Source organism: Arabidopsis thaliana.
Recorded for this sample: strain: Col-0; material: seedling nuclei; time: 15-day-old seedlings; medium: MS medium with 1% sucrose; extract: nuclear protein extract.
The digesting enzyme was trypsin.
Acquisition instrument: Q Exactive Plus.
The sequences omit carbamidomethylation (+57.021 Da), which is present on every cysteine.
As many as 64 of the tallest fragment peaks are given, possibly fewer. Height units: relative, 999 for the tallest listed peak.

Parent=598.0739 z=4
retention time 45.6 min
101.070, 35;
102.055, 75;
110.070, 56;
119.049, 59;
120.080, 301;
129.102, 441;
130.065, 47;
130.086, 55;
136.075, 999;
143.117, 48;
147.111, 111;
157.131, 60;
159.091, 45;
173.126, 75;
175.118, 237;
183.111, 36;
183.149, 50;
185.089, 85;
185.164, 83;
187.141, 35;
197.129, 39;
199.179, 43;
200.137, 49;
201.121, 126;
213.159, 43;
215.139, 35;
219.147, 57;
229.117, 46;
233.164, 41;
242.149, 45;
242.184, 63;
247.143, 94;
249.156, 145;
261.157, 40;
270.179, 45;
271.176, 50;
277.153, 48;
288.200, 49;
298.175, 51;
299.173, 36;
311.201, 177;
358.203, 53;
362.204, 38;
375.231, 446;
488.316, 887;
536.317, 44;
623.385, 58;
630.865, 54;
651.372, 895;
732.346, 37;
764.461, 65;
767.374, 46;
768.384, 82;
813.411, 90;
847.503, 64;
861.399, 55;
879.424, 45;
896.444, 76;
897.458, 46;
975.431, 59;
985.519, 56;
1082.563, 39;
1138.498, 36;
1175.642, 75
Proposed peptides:
1. KLFVYPVKYDEENIYISIR, probability 90%
Modified residues: none
Theoretical neutral mass: 2388.2729 Da
Matched intensity: 66%
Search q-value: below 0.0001
Precursor neutral mass: 2388.266 Da
Order not shown by the fragments: K1-L2, F3-V4, Y5-V7, K8-N13, Y15-I16
Ion assignments: 136.075: imm(Y); 651.372: y5; 488.316: b4; 375.231: y3; 120.080: imm(F); 175.118: y1; 249.156: internal-IY-CO; 201.121: internal-IS; 247.143: internal-FV; 813.411: b13²⁺; 173.126: internal-IS-CO; 102.055: imm(E); 764.461: y6; 847.503: b7; 242.184: b2; 219.147: internal-FV-CO; 358.203: y3-NH3; 271.176: y2-NH3; 288.200: y2; 277.153: internal-IY; 233.164: internal-LF-CO; 261.157: internal-LF; 197.129: internal-PV; 732.346: internal-PVKYDE; 183.111: internal-IS-H2O